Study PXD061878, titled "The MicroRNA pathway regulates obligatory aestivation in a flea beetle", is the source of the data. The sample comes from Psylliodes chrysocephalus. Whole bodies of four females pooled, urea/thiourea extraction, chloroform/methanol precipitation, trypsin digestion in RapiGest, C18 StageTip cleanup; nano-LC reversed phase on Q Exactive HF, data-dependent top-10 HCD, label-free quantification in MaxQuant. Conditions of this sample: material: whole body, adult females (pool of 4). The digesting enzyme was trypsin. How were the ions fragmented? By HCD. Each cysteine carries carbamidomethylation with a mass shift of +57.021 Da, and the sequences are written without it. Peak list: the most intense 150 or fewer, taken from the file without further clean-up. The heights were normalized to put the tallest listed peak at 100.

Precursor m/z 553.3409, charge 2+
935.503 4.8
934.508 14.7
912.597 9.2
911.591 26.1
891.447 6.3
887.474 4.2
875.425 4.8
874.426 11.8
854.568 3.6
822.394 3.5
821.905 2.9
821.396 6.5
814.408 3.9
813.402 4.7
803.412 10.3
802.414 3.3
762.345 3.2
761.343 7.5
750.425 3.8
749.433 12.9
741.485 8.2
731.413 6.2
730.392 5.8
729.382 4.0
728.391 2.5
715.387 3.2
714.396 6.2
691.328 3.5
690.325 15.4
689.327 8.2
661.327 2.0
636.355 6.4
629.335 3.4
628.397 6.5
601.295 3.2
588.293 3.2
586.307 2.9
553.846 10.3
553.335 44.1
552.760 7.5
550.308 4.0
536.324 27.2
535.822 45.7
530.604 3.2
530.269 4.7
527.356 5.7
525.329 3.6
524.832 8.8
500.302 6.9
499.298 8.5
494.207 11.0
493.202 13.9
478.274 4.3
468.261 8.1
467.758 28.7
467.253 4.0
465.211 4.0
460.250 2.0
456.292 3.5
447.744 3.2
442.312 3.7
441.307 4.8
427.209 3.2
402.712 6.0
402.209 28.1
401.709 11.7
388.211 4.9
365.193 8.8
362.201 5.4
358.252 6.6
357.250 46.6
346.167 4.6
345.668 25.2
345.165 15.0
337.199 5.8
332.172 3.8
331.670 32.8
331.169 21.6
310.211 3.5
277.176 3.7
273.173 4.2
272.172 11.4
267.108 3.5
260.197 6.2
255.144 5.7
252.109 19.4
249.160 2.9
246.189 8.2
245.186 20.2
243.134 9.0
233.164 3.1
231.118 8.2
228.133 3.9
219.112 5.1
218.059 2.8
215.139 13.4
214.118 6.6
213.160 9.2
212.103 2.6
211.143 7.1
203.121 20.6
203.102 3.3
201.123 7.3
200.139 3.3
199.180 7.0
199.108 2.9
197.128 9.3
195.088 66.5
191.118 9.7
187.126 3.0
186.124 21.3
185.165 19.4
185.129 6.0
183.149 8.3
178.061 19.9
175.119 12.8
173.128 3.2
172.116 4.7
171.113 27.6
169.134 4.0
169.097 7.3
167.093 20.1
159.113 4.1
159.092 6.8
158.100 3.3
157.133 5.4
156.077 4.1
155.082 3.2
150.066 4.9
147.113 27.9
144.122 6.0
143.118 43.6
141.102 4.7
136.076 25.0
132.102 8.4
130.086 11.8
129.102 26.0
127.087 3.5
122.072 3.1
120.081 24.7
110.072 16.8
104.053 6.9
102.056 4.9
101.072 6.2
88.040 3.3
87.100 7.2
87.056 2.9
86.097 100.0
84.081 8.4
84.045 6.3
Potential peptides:
#1 GHGLLTGLPLK (secure)
Modified residues: none
Chemical formula: C51H88N14O13
Calculated monoisotopic mass: 1104.6655 Da
Error: +1.6 ppm
Cleavages seen: 10 of 10
Protein: Protein unzipped (PSYICH_LOCUS7300, A0A9P0GDB5)
Position in protein: 273-283
Species: Psylliodes chrysocephalus
Peaks accounted for: 86.10 L/I immonium, 195.09 b2, 357.25 y3, 147.11 y1, 911.59 y9, 129.10 y1-H2O, 167.09 a2, 252.11 b3, 110.07 H immonium, 749.43 b8, 130.09 y1-NH3, 912.60 y9 isotope, 365.19 b4, 524.83 y10++, 84.08 K-NH3 immonium, 741.49 y7, 87.10 L/I immonium isotope, 358.25 y3 isotope, 628.40 y6, 636.36 b7, 731.41 b8-H2O, 260.20 y2, 337.20 a4, 527.36 y5, 478.27 b5, 854.57 y8, 525.33 y10++ isotope